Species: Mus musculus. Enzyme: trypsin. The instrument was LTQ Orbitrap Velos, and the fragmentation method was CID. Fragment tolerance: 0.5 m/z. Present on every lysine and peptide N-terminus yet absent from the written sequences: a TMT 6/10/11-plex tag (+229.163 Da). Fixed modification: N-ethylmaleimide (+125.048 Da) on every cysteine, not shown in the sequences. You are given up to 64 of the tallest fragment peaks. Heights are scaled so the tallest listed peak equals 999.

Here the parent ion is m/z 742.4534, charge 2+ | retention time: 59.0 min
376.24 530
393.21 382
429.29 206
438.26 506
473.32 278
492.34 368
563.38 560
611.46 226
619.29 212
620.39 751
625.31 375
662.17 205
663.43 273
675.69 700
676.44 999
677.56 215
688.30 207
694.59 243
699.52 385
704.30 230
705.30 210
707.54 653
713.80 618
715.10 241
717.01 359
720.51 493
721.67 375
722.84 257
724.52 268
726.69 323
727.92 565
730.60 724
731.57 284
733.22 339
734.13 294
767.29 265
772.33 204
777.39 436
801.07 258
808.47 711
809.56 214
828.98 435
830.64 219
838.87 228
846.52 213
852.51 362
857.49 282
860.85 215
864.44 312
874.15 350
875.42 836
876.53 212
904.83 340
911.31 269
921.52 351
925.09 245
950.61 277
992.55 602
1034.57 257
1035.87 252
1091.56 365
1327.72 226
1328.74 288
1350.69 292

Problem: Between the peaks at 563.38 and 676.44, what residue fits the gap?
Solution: The distance between the peaks is 113.06, which fits the residue mass of leucine or isoleucine (L/I), 113.08.

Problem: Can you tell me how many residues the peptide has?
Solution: 9 residues.

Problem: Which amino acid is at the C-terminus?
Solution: The residue is lysine (K).

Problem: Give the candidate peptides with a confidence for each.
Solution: YVAITSPFK, 0.99

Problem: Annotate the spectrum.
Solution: 376.24 is y(1), 393.21 is b(1), 492.34 is b(2), 563.38 is b(3), 620.39 is y(3), 676.44 is b(4), 677.56 is b(4) M+1, 707.54 is y(4), 733.22 is precursor-H2O 2+, 777.39 is b(5), 808.47 is y(5), 809.56 is y(5) M+1, 846.52 is b(6)-H2O, 864.44 is b(6), 921.52 is y(6), 992.55 is y(7), 1091.56 is y(8)

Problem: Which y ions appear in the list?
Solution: y1, y3, y4, y5, y6, y7 and y8.

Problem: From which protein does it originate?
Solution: Beta-2 adrenergic receptor (Adrb2, P18762), residues 132 to 140.

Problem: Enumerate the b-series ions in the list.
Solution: b1, b2, b3, b4, b5 and b6.